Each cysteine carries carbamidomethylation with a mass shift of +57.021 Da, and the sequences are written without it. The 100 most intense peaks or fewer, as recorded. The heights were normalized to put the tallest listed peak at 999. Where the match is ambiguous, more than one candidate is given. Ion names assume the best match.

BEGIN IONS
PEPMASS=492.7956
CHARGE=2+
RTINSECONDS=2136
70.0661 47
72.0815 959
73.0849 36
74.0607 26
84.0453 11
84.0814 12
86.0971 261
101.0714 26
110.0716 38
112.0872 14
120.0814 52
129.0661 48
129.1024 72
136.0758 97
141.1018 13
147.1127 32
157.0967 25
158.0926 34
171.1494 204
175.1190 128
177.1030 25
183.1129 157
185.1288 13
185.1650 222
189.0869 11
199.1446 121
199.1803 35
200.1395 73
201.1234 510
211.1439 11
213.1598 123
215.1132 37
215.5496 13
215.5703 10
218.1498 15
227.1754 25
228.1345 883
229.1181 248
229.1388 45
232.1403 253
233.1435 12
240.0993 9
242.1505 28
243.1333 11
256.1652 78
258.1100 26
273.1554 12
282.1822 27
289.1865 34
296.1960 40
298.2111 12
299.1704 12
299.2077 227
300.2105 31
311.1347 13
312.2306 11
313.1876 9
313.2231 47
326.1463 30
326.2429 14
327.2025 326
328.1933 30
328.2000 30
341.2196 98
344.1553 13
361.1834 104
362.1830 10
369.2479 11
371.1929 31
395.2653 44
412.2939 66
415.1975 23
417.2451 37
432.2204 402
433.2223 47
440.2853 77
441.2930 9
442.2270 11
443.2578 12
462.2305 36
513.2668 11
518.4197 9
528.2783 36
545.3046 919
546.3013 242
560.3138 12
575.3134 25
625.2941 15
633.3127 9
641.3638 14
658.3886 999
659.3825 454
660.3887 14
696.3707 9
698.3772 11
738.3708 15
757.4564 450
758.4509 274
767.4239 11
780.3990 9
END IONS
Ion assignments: imm(V) (72.0815), imm(V) M+1 (73.0849), imm(E-H2O) (84.0453), imm(L/I) (86.0971), a(2) (101.0714), imm(R-NH3) (112.0872), b(2) (129.0661), int(GV-CO) (129.1024), int(GV) (157.0967), y(1)-NH3 (158.0926), int(VV-CO) (171.1494), y(1) (175.1190), int(IA) (185.1288), int(VI-CO) (185.1650), int(VV) (199.1446), int(II-CO) (199.1803), a(3) (200.1395), int(VI) (213.1598), y(2)-NH3 (215.1132), int(II) (227.1754), b(3) (228.1345), b(3) M+1 (229.1388), y(2) (232.1403), y(2) M+1 (233.1435), int(AEG-H2O) (240.0993), int(GVV) (256.1652), int(AEG) (258.1100), y(5)++ (273.1554), int(IIA) (298.2111), a(4) (299.2077), a(4) M+1 (300.2105), int(VVI) (312.2306), int(VII) (326.2429), b(4) (327.2025), y(3)-NH3 (344.1553), y(3) (361.1834), y(3) M+1 (362.1830), int(GVVI) (369.2479), int(IAEG) (371.1929), a(5) (412.2939), y(4)-NH3 (415.1975), y(4) (432.2204), y(4) M+1 (433.2223), b(5) (440.2853), b(5) M+1 (441.2930), y(5)-NH3 (528.2783), y(5) (545.3046), y(6)-NH3 (641.3638), y(6) (658.3886), y(7) (757.4564)
Plausible peptides:
1. AGVVIIAEGR [high]
Elemental formula: C43H77N13O13
Precursor mass error: +0.3 ppm
Explained intensity: 72%
Bond coverage: 8 of 9
Protein: Integral membrane protein (FRAAL5159, Q0RFE6)
Organism: Frankia alni
Order taken from the database: A1-G2

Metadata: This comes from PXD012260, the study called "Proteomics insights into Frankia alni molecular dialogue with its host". The sample under study is from Frankia alni ACN14a. Experimental condition: strain: ACN14a. The sample was digested using trypsin. Spectra from Q Exactive.